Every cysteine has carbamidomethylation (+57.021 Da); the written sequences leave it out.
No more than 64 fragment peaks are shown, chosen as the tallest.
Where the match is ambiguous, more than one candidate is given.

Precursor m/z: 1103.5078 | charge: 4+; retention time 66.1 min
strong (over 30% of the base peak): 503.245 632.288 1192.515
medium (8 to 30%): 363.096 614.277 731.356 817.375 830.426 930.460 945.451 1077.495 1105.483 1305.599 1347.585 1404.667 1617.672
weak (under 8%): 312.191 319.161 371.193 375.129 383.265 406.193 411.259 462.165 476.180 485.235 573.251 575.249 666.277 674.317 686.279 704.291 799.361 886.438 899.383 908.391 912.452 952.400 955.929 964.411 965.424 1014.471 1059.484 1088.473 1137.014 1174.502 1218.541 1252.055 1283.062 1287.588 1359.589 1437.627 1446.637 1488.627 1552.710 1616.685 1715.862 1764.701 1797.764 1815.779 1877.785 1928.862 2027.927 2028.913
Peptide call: GIEASDMLLM(+15.99)P(+15.99)DPNTANVDPFYEEPTLVLTCDVVEPSDGK
ID confidence: 0.25
Competing matches: GIEASDMLLM(+15.99)PDP(+15.99)NTANVDPFYEEPTLVLTCDVVEPSDGK, probability 0.25; GIEASDMLLM(+15.99)PDPNTANVDP(+15.99)FYEEPTLVLTCDVVEPSDGK, probability 0.20; GIEASDMLLM(+15.99)PDPNTANVDPFYEEP(+15.99)TLVLTCDVVEPSDGK, probability 0.20
Source protein: Glutamine synthetase (BJN34_11900, A0A1U9UPR5)
Protein positions: 62-101
Taxon: Cupriavidus necator
Observed mass: 4410.002 Da
Peak annotations under the best match:
m/z 503.245: y5
m/z 632.288: y6
m/z 731.356: y7
m/z 1077.495: b10
m/z 1105.483: y10
m/z 614.277: y6-H2O
m/z 945.451: y9
m/z 930.460: b9
m/z 817.375: b8
m/z 830.426: y8
m/z 704.291: b7
m/z 485.235: y5-H2O
m/z 476.180: internal TCDV
m/z 319.161: y3
m/z 1059.484: b10-H2O
m/z 411.259: internal PTLV
m/z 312.191: internal PTL
m/z 406.193: y4
m/z 799.361: b8-H2O
m/z 666.277: internal PFYEE
m/z 371.193: b4
m/z 573.251: b6
m/z 686.279: b7-H2O
m/z 912.452: b9-H2O

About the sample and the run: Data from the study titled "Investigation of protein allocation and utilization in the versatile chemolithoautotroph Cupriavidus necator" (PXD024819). This sample is of Cupriavidus necator H16 origin. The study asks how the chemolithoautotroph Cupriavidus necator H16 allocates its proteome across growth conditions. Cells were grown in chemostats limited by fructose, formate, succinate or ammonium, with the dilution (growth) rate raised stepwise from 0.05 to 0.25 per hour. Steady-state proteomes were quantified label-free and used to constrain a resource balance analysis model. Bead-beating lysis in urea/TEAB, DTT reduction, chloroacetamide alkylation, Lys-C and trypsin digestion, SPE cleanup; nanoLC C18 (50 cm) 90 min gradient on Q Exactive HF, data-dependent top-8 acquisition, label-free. Recorded for this sample: strain: H16 (DSM 428); genome: GCA_000009285.2; material: whole cells; setting: chemostat steady state; medium: minimal medium, ammonium limitation (fructose carbon source); dilution rate: 0.25 per hour. The digestion used trypsin. Instrument: Q Exactive HF (fragmentation by HCD).